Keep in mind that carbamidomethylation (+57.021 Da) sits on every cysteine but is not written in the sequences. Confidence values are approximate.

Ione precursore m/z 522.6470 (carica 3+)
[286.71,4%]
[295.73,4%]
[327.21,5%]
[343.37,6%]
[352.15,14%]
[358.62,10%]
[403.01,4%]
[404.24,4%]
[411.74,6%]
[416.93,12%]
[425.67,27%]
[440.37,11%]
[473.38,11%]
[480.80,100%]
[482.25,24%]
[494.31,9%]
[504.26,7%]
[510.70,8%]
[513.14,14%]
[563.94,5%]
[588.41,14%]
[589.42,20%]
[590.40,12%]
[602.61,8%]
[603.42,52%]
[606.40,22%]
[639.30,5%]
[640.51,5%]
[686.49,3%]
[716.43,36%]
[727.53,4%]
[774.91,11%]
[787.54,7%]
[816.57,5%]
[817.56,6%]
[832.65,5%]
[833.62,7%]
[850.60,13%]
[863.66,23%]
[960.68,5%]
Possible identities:
1. QK(+8)LDIPFIYLTAK(+8), probability 0.99
Elemental formula: C63[13C]12H120N12[15N]4O19
Monoisotopic mass: 1564.9200 Da
Precursor mass error: -0.5 ppm
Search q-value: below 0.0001
Source protein: Response regulator SaeR (saeR, Q840P8)
Residues whose order the peaks leave open: Q1-I5, T11-K13
Annotated peaks:
327.21 → y3
343.37 → b6-H2O^2+
352.15 → b6^2+
358.62 → y6^2+
416.93 → b7-H2O^2+
425.67 → b7^2+
440.37 → y4
473.38 → b8-H2O^2+
480.80 → y8^2+
482.25 → b8^2+
563.94 → b9^2+
588.41 → b5-H2O
589.42 → b5-NH3
603.42 → y5
606.40 → b5
686.49 → b6-NH3
716.43 → y6
850.60 → b7
863.66 → y7
960.68 → y8

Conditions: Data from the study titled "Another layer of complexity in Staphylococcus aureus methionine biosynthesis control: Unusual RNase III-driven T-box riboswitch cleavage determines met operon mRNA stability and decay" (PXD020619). Sampled organism(s): Staphylococcus aureus subsp. aureus str. Newman. Proteolytic enzyme: trypsin. Fragment tolerance: 0.5 m/z.